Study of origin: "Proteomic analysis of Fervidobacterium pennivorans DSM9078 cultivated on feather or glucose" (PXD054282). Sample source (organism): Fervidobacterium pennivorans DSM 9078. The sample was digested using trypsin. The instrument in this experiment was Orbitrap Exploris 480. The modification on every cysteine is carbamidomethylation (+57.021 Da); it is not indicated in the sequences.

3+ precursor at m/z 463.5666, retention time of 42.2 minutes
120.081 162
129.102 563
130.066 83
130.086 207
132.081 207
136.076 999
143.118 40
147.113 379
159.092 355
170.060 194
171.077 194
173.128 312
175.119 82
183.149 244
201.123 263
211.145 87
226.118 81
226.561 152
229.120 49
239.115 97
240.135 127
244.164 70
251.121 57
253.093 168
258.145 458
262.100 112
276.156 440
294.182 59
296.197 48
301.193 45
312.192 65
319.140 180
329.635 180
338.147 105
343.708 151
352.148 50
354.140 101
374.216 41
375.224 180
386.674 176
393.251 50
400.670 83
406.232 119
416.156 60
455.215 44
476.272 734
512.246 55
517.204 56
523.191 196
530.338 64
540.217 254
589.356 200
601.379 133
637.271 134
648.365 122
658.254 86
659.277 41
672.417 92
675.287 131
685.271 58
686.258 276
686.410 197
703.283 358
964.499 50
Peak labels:
y1 147.113
y2 276.156
y3 375.224
y4 476.272
y5 589.356
y6 686.410
y6++ 343.708
y8 964.499
b4 540.217
b5 703.283
b5++ 352.148
b6++ 400.670
y1-H2O 129.102
y1-NH3 130.086
y2-H2O 258.145
y2-NH3++ 130.066
b5-H2O 685.271
a5 675.287
internal-TV-CO 173.128
internal-PI-CO 183.149
internal-TV 201.123
internal-PI 211.145
internal-VE 229.120
internal-TH 239.115
internal-HD 253.093
internal-PIT-H2O 294.182
internal-PIT 312.192
internal-THD 354.140
internal-HDY 416.156
internal-THDY 517.204
imm. Y 136.076
imm. W 159.092
Rank 1: WTHDYPITVEK
Assignment confidence: 99%
PTMs: none
Formula: C65H93N15O19
Calculated mass: 1387.6772 Da
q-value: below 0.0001
Organism: Fervidobacterium pennivorans
Measured neutral mass: 1387.678 Da
Order not shown by the fragments: W1-H3